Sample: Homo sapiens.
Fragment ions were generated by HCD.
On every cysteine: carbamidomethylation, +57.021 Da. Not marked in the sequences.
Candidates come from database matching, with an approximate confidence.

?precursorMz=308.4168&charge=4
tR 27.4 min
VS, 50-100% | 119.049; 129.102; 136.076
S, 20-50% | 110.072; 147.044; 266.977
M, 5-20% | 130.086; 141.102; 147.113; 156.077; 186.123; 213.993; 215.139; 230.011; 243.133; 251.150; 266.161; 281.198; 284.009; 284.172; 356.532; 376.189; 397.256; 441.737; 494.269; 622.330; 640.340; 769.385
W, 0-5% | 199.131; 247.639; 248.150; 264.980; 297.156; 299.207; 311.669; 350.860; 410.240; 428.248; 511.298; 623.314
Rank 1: YGKLEENLHK
Match confidence: confident
Mods: none | Monoisotopic mass: 1229.6404 Da | Bond coverage: 8 of 9 | Taxon: Homo sapiens | Measured neutral mass: 1229.638 Da | Order taken from the database: G2-K3
Peak annotations:
m/z 147.113: y(1)
m/z 284.172: y(2)
m/z 397.256: y(3)
m/z 199.131: y(3)²⁺
m/z 511.298: y(4)
m/z 640.340: y(5)
m/z 769.385: y(6)
m/z 441.737: y(7)²⁺
m/z 356.532: y(9)³⁺
m/z 129.102: y(1)-H2O
m/z 130.086: y(1)-NH3
m/z 266.161: y(2)-H2O
m/z 494.269: y(4)-NH3
m/z 247.639: y(4)-NH3²⁺
m/z 622.330: y(5)-H2O
m/z 623.314: y(5)-NH3
m/z 311.669: y(5)-H2O²⁺
m/z 376.189: y(6)-H2O²⁺
m/z 299.207: int GKL
m/z 428.248: int GKLE
m/z 110.072: imm(H)
m/z 136.076: imm(Y)